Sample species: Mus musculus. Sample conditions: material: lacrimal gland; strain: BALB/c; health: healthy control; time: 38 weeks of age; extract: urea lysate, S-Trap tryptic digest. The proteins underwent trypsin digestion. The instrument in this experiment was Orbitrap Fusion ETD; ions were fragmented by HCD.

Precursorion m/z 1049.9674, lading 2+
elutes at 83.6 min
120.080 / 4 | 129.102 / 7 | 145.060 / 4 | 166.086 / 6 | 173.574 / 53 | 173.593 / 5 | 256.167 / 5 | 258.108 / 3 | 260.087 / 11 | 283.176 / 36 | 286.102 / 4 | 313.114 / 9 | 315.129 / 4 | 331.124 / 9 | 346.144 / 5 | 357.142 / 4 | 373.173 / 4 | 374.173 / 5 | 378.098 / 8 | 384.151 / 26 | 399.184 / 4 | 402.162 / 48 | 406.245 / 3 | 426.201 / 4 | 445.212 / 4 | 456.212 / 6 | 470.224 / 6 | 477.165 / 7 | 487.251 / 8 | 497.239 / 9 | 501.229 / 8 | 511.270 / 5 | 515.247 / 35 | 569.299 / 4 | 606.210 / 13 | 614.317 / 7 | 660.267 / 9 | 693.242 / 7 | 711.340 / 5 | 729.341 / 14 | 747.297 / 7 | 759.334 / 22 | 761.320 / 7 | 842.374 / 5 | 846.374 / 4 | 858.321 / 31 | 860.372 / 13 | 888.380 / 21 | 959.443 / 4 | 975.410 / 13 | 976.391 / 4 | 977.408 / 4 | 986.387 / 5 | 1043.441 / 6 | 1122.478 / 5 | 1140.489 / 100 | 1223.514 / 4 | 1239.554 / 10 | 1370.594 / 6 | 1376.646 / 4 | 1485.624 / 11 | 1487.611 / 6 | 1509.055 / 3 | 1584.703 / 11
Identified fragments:
120.080,imm F
145.060,b(2)
166.086,y(1)
256.167,AAI internal
258.108,DAA internal
260.087,b(3)
283.176,PGK internal
313.114,b(4)-H2O
315.129,GDAA internal
331.124,b(4)
346.144,VDM internal
378.098,PMC[+45.9877] internal
384.151,b(5)-H2O
402.162,b(5)
445.212,VDMV internal
477.165,PMC[+45.9877]V internal
487.251,a(6)
497.239,b(6)-H2O
511.270,PGKPM internal
515.247,b(6)
606.210,PMC[+45.9877]VE internal
614.317,b(7)
660.267,PGKPMC[+45.9877] internal
693.242,PMC[+45.9877]VES internal
711.340,b(8)-H2O
729.341,b(8)
842.374,b(9)-H2O
858.321,y(7)
860.372,b(9)
959.443,b(10)
1043.441,y(9)
1122.478,y(10)-H2O
1140.489,y(10)
1239.554,y(11)
1370.594,y(12)
1485.624,y(13)
1584.703,y(14)
Shortlist:
* SGDAAIVDMVPGKPMC[+45.9877]VESF: almost certain, 99%
Modifications: methylthio (MMTS) blocking on C16
Formula: C89H143N21O29S4
Calculated mass: 2097.9243 Da
Mass error: -1.9 ppm
Intensity explained: 70%
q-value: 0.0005
From protein: Elongation factor 1-alpha 1 (Eef1a1, P10126)
Position in protein: 396-415
Organism: Mus musculus
Precursor neutral mass: 2097.920 Da
Cleavage: one end was not made by the enzyme
Residues whose order the peaks leave open: S1-G2, G12-K13, P14-S19